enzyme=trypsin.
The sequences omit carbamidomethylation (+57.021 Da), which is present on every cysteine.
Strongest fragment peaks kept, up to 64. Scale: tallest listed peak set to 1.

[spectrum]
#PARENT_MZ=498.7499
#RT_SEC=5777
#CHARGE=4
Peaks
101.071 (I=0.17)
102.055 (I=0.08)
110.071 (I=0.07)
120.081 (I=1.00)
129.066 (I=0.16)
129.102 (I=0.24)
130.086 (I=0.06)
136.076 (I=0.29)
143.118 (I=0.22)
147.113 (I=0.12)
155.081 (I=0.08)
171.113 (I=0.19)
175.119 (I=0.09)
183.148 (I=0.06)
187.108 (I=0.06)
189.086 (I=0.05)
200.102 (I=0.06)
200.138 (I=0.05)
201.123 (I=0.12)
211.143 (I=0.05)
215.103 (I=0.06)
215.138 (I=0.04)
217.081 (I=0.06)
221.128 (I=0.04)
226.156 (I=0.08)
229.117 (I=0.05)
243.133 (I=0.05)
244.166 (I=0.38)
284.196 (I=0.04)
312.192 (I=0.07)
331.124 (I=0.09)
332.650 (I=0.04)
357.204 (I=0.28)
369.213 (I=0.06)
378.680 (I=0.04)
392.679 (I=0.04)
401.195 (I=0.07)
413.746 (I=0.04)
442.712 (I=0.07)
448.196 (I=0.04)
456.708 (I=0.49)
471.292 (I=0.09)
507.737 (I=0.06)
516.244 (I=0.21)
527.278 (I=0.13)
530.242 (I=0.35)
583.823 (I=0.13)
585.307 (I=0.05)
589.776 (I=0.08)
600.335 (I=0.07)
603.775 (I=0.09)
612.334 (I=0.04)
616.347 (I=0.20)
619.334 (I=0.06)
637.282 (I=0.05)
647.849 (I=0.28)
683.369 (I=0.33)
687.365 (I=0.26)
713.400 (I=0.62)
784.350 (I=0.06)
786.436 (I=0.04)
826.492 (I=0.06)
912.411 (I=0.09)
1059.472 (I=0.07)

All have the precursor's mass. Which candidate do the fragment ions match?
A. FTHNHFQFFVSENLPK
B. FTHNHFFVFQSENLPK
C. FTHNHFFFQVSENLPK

(A)

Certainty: 99%
Identified fragments: 120.081 immonium F | 456.708 b7++ | 244.166 y2 | 530.242 b8++ | 687.365 y6 | 129.102 y1-H2O | 101.071 immonium Q | 147.113 y1 | 603.775 b9++ | 471.292 y4 | 912.411 b7 | 331.124 internal-SEN | 226.156 y2-H2O | 102.055 immonium E | 1059.472 b8 | 110.071 immonium H | 600.335 y5 | 784.350 b6 | 130.086 y1-NH3 | 637.282 b5 | 786.436 y7 | 221.128 a2 | 448.196 b7-NH3++ | 392.679 b6++